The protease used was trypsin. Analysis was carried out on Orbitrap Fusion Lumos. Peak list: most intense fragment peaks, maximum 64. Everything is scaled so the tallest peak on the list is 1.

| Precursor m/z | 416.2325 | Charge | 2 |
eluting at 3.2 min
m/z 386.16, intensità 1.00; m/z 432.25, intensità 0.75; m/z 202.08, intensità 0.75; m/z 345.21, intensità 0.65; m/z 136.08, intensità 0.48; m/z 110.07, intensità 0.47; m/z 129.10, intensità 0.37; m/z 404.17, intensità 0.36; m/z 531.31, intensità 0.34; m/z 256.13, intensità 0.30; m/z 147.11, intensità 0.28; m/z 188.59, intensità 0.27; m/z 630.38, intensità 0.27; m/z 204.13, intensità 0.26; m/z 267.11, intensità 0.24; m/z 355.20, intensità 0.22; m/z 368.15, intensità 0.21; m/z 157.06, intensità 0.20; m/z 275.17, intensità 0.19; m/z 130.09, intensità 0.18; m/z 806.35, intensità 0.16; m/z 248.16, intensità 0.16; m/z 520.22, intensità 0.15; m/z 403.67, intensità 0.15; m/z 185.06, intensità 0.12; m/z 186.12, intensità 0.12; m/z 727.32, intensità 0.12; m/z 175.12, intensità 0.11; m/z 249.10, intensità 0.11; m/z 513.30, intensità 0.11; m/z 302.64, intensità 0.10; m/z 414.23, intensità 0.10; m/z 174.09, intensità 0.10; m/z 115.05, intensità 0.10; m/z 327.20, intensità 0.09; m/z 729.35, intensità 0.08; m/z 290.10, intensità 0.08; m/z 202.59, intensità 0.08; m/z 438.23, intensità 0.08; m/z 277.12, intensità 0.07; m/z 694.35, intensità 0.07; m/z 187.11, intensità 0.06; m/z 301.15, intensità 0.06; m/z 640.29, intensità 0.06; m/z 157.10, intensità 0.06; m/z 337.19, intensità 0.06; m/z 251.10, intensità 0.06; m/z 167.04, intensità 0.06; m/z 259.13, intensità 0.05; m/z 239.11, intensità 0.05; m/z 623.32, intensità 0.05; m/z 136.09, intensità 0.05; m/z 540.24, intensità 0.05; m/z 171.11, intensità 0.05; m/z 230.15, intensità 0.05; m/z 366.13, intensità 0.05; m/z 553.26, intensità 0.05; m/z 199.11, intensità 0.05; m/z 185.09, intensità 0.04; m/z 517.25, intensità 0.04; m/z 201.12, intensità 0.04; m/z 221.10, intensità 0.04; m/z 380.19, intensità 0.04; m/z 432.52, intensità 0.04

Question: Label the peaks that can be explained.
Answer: 432.25 = y4, 202.08 = b2, 345.21 = y3, 129.10 = y1-18, 531.31 = y5, 147.11 = y1, 630.38 = y6, 130.09 = y1-17, 248.16 = y2, 185.06 = b2-17, 513.30 = y5-18, 414.23 = y4-18, 174.09 = a2, 327.20 = y3-18, 301.15 = b3, 230.15 = y2-18

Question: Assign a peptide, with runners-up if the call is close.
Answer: SNVVSPTK
Posterior probability: 0.99